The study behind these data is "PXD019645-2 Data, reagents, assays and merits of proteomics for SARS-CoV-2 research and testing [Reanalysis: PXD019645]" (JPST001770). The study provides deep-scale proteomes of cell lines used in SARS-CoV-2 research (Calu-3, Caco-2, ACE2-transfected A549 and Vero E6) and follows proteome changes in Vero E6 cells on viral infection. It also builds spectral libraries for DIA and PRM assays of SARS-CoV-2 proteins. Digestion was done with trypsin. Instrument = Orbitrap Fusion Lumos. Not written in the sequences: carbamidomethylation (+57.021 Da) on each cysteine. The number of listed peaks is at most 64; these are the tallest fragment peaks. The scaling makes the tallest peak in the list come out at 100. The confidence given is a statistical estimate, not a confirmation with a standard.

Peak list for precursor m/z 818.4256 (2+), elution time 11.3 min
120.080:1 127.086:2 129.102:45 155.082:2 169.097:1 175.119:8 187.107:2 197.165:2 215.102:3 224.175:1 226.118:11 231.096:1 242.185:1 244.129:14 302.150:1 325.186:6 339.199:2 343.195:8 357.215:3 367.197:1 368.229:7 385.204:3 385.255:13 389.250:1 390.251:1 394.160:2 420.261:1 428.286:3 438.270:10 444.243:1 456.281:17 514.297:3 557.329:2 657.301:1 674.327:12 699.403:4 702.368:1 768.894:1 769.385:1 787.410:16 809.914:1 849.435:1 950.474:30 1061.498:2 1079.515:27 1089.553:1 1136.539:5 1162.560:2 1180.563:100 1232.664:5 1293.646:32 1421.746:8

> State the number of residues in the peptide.
13 residues long.

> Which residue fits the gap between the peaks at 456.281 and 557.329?
The interval measures 101.048 and matches threonine (T), residue mass 101.048.

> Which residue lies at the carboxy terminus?
It is arginine (R).

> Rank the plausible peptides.
VDKITEYLCEPLR
Confidence: 99%

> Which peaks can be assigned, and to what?
y_9: 1180.563
y_10: 1293.646
y_7: 950.474
y_8: 1079.515
b_4: 456.281
y_6: 787.410
DK internal: 244.129
y_3: 385.255
y_5: 674.327
b_4-H2O: 438.270
y_11: 1421.746
b_3: 343.195
y_1: 175.119
y_3-NH3: 368.229
b_3-H2O: 325.186
y_4: 514.297
DKI internal: 357.215
b_2: 215.102
y_6-H2O++: 385.204
a_4: 428.286
y_9-H2O: 1162.560
b_5: 557.329
a_2: 187.107
y_8-H2O: 1061.498
TEY internal: 394.160
y_12++: 768.894
p-NH3++: 809.914
b_7: 849.435
y_5-NH3: 657.301
KI internal: 242.185
y_11-H2O++: 702.368
TE internal: 231.096